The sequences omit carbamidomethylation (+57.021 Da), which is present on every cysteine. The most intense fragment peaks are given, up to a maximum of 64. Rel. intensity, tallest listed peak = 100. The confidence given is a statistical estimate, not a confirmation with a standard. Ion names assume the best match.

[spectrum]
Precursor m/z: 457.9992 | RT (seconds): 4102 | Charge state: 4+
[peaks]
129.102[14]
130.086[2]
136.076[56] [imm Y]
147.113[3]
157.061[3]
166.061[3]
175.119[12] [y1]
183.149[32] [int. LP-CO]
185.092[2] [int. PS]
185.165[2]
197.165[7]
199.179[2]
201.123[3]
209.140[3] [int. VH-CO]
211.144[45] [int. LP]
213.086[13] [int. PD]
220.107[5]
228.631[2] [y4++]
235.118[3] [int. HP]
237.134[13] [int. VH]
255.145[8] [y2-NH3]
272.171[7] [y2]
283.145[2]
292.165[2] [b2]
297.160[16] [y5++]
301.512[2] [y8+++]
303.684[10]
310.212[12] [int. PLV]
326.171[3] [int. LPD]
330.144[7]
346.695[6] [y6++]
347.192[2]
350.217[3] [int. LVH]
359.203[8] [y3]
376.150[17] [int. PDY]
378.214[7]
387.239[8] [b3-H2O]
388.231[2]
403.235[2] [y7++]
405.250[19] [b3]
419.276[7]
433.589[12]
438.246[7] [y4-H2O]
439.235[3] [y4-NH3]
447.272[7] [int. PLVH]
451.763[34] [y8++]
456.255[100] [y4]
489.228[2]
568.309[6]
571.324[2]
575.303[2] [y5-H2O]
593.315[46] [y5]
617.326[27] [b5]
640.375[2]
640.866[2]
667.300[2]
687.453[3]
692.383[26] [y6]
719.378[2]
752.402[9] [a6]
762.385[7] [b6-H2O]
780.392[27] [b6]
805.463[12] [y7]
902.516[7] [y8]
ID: KYLPDYFPLVHPSPR
Posterior probability: 0.99
Modified residues: none | Chemical formula: C89H129N21O21 | Theoretical neutral mass: 1827.9672 Da | Error: +0.3 ppm | Source protein: Uracil-DNA glycosylase family protein (IGS65_002125, A0AAX1K3S6) | Observed mass: 1827.968 Da | Order not shown by the fragments: K1-Y2, P4-D5

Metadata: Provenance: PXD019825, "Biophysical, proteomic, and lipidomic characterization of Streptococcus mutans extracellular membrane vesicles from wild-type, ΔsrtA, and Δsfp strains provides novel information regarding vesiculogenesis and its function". The origin of the sample is Streptococcus mutans serotype C. The sample: material: cytoplasmic membrane; medium: Terleckyj defined medium; genotype: wild type. Enzymatic digestion was performed using trypsin. The mass spectrometer used for acquisition was Q Exactive HF.